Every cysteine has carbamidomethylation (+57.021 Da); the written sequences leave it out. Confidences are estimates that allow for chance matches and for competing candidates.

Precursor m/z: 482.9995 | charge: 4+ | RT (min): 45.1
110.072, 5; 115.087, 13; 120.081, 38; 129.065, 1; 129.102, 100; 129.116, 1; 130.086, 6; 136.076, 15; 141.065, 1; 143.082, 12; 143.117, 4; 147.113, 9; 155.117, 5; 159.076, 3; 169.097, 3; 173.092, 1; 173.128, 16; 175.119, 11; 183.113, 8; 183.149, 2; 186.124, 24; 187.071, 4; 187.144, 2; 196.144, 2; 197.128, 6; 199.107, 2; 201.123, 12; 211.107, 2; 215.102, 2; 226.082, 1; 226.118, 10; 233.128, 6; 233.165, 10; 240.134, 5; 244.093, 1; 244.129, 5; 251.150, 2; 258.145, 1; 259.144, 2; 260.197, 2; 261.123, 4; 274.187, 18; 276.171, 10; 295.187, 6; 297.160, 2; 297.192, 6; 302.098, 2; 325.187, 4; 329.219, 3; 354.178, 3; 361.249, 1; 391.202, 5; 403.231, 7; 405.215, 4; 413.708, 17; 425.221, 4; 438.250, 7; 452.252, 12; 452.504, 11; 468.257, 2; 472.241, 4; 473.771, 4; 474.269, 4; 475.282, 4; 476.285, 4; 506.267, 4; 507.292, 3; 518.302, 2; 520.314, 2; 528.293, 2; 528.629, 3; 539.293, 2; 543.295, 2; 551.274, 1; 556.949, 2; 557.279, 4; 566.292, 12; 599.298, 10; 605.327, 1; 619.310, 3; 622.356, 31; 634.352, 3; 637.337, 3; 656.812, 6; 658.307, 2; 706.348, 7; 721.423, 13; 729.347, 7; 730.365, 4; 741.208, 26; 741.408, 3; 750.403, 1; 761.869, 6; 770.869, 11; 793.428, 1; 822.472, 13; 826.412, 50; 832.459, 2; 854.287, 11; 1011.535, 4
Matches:
  LFKEVDGEGKPYYEVR	almost certain, 99%
Mods: none; Formula: C89H133N21O27; Precursor mass error: +0.5 ppm; Intensity explained: 35%; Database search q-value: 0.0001; Protein match: Dipeptidyl peptidase 3 (DPP3, Q9NY33); Species: Homo sapiens; Precursor neutral mass: 1927.969 Da
Fragment assignments: 120.081 [imm. F], 136.076 [imm. Y], 175.119 [y1], 186.124 [b3-H2O 2+], 226.082 [int(GEG-H2O)], 233.165 [a2], 244.093 [int(GEG)], 274.187 [y2], 302.098 [int(DGE)], 403.231 [y3], 405.215 [int(FKE)], 413.708 [y6 2+], 472.241 [int(KEVD)], 506.267 [y8 2+], 518.302 [b4], 556.949 [y14 3+], 566.292 [y4], 599.298 [y10 2+], 656.812 [y11 2+], 706.348 [y12 2+], 729.347 [y5], 761.869 [y13-H2O 2+], 770.869 [y13 2+], 826.412 [y6], 1011.535 [y8]

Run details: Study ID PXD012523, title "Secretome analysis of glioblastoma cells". Derived from Homo sapiens. Sample conditions: strain: LN308 glioblastoma cell line; material: conditioned medium (secretome); medium: serum-free DMEM; extract: ethanol-precipitated proteins, tryptic digest. Protease used: trypsin. Data were collected with HCD fragmentation on Q Exactive.